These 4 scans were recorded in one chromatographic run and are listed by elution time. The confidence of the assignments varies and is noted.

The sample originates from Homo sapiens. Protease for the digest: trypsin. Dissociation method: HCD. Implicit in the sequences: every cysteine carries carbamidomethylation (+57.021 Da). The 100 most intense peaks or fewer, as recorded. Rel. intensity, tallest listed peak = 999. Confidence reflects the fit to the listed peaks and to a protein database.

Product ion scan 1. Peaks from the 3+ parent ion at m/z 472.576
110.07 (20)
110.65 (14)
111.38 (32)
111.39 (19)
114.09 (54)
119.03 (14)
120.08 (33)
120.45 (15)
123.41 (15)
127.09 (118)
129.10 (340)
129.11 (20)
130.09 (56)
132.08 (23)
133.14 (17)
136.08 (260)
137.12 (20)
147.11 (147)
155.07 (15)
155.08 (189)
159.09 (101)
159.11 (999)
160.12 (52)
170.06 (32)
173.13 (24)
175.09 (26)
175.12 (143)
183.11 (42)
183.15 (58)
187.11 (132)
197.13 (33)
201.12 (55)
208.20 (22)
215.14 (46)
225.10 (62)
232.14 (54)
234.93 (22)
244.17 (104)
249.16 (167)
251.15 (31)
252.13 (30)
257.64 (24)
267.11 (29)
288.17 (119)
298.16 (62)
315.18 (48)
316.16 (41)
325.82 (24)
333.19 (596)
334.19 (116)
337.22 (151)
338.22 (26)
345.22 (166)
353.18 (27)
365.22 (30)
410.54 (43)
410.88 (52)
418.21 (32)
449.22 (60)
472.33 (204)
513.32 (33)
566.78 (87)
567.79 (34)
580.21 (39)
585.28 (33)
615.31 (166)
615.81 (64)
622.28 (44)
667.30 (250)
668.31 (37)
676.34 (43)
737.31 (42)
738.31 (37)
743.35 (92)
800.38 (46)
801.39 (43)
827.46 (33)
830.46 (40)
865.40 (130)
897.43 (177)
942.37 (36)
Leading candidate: SVPGPLKN(+0.98)SSDWK (0.99)
Molecular formula: C63H98N16O21
Intensity explained: 48%
Observed mass: 1414.706 Da
Fragment ions:
129.10 y1-H2O
130.09 y1-NH3
147.11 y1
159.09 W immonium
159.11 a2
160.12 a2+i
187.11 b2
252.13 int(PGP)
315.18 y2-H2O
316.16 y2-NH3
333.19 y2
334.19 y2+i
365.22 int(PGPL)
410.54 y11^3
410.88 y11^3+i
566.78 y10^2
615.31 y11^2
615.81 y11^2+i
622.28 y5
737.31 y6
738.31 y6+i
865.40 y7

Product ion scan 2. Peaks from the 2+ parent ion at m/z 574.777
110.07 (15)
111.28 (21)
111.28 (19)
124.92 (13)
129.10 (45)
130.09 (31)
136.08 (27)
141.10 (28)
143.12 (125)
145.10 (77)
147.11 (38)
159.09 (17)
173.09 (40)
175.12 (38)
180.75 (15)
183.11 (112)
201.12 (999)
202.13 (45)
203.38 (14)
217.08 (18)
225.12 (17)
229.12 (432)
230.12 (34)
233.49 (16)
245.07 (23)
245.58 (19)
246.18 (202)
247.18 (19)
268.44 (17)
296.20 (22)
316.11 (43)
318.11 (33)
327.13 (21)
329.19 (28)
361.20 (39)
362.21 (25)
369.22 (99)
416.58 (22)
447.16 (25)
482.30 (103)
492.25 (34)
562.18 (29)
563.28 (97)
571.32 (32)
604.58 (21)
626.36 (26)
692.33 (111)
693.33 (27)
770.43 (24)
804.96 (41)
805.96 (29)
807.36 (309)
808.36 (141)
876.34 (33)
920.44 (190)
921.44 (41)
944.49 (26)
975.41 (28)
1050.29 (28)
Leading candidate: DLIN(+0.98)EAMDVK (0.99)
Molecular formula: C48H81N11O19S
Intensity explained: 69%
Observed mass: 1147.539 Da
Fragment ions:
129.10 y1-H2O
130.09 y1-NH3
147.11 y1
201.12 a2
202.13 a2+i
217.08 int(N(+0.98)E-CO)
229.12 b2
230.12 b2+i
245.07 int(N(+0.98)E)
246.18 y2
247.18 y2+i
316.11 int(N(+0.98)EA)
318.11 int(AMD)
361.20 y3
492.25 y4
563.28 y5
692.33 y6
693.33 y6+i
807.36 y7
808.36 y7+i
920.44 y8

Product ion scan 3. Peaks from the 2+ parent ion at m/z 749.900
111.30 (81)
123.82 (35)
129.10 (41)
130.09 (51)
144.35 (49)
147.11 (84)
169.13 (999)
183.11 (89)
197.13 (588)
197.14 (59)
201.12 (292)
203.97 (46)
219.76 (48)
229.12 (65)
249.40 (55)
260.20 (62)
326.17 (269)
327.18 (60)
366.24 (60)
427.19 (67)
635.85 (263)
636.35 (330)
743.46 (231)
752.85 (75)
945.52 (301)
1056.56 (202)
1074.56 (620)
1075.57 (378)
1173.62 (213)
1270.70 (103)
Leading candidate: Q(+0.98)VPVESDLQEIIK (0.99)
Molecular formula: C66H111N15O24
Intensity explained: 89%
Observed mass: 1497.785 Da
Fragment ions:
129.10 y1-H2O
130.09 y1-NH3
147.11 y1
169.13 int(VP-CO)
197.13 int(VP)
201.12 a2
229.12 b2
260.20 y2
326.17 b3
327.18 b3+i
635.85 y11^2
636.35 y11^2+i
743.46 y6
945.52 y8
1056.56 y9-H2O
1074.56 y9
1075.57 y9+i
1173.62 y10
1270.70 y11

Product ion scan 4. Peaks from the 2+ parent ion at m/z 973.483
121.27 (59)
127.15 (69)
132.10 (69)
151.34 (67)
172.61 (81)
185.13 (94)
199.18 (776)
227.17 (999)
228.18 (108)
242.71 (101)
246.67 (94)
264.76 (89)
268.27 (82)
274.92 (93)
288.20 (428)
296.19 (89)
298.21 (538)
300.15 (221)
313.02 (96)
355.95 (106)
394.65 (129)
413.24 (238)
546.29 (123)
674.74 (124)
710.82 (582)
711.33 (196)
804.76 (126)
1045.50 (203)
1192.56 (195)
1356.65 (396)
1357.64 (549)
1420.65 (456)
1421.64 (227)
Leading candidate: LLALDPMM(+15.99)EQEIEEIR (0.80); LLALDPM(+15.99)MEQEIEEIR (0.05)
Observed mass: 1944.951 Da
Fragment ions under the best match:
185.13 int(LA)
199.18 a2
227.17 b2
228.18 b2+i
288.20 y2
298.21 b3
300.15 int(ALD)
413.24 int(LALD)
546.29 y4
710.82 y11^2
711.33 y11^2+i
1045.50 y8
1192.56 y9
1356.65 y11-CH4SO
1357.64 y11-CH4SO+i
1420.65 y11
1421.64 y11+i